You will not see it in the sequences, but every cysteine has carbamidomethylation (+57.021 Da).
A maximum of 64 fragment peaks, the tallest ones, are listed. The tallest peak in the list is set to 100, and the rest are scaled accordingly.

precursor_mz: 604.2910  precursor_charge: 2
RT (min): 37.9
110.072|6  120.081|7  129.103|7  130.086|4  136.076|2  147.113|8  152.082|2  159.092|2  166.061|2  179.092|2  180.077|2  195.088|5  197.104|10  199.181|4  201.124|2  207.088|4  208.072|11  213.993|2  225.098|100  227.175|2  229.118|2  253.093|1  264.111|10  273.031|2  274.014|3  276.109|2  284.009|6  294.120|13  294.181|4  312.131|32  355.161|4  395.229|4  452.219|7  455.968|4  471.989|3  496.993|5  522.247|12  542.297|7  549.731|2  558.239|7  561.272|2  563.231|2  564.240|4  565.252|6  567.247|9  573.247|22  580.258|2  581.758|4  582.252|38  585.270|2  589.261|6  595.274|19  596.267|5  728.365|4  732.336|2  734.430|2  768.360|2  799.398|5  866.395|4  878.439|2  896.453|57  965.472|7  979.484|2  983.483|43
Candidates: {"SHSPAGEFTFK": "99%"}
Calculated mass: 1206.5669 Da
Explained intensity: 58%
Protein: E-selectin (SELE, P16581)
Location: 318-328
Taxon: Homo sapiens
Order not fixed by the main ion series: S1-H2, G6-E7
Assignments: 110.07 [immonium H]; 120.08 [immonium F]; 129.10 [y1-H2O]; 130.09 [y1-NH3]; 147.11 [y1]; 197.10 [a2]; 207.09 [b2-H2O]; 225.10 [b2]; 294.12 [b3-H2O]; 294.18 [y2]; 312.13 [b3]; 355.16 [internal-PAGE]; 395.23 [y3]; 542.30 [y4]; 728.37 [y6]; 799.40 [y7]; 878.44 [y8-H2O]; 896.45 [y8]; 965.47 [y9-H2O]; 983.48 [y9]

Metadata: The sample comes from Homo sapiens. Fragmentation mode: HCD.